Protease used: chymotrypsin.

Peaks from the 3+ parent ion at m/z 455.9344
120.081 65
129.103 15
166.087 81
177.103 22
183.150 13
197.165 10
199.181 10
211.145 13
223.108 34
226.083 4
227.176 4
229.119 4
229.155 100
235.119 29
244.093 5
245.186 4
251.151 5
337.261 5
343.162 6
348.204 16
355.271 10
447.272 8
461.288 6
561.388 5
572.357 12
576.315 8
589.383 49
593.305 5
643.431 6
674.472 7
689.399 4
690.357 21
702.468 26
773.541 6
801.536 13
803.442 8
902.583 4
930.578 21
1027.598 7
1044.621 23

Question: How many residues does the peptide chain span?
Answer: Its length is 12 residues.

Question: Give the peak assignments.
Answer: 166.087 -> y1, 223.108 -> y2, 355.271 -> b3, 589.383 -> b5, 702.468 -> b6, 801.536 -> b7, 930.578 -> b8, 1044.621 -> b9, 337.261 -> b3-H2O, 1027.598 -> b9-NH3, 561.388 -> a5, 674.472 -> a6, 773.541 -> a7, 902.583 -> a8, 183.150 -> LP-CO internal, 199.181 -> LL-CO internal, 211.145 -> LP internal, 226.083 -> EN-H2O internal, 227.176 -> LL internal, 229.119 -> VE internal, 235.119 -> PH internal, 244.093 -> EN internal, 251.151 -> HI internal, 343.162 -> VEN internal, 348.204 -> LPH internal, 447.272 -> PHIV internal, 461.288 -> LLPH internal, 576.315 -> PHIVE internal, 690.357 -> PHIVEN internal, 120.081 -> immonium F

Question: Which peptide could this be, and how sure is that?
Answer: KLLPHIVENVGF, probability 99%